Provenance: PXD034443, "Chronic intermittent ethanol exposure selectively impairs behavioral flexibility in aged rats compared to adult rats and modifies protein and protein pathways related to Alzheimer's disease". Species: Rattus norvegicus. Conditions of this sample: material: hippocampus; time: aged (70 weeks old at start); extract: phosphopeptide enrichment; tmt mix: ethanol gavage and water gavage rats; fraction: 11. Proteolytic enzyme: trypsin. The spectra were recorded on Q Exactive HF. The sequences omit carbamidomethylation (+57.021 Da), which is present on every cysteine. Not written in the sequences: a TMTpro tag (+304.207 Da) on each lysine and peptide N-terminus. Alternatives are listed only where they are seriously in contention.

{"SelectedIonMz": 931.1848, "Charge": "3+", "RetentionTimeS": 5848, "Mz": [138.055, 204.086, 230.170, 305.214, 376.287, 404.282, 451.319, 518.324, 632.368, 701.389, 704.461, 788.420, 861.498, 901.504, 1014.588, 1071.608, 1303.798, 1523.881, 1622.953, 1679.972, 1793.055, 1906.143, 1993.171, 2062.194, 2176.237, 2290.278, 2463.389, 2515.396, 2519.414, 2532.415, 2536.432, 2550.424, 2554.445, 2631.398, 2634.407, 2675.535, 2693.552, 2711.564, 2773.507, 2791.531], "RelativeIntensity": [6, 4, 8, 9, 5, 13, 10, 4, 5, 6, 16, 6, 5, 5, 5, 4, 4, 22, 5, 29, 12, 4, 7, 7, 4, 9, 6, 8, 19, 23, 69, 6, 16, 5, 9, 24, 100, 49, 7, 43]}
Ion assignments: y1 +K (451.319); y4 +PGV (704.461); y9 (1303.798); y11 +GY (1523.881); y12 +V (1622.953); y13 +G (1679.972); y14 +I (1793.055); y15 +L (1906.143); y16 +S (1993.171); b1 +V (404.282); b2 +N (518.324); b3 +N (632.368); y17-H3PO4 (2062.194); y18-H3PO4 (2176.237); y19-H3PO4 (2290.278); b4-H3PO4 (701.389); b5-H3PO4 (788.420); b6-H3PO4 (901.504); b7-H3PO4 (1014.588); b8-H3PO4 (1071.608); a1 (376.287); precursor (2791.531); intact tag (305.214)
Candidate peptides:
- VNNS[+79.9663]SLIGVGYTQTLRPGVK (confidence 0.70)
- VNNSS[+79.9663]LIGVGYTQTLRPGVK (confidence 0.25)
Measured neutral mass: 2790.533 Da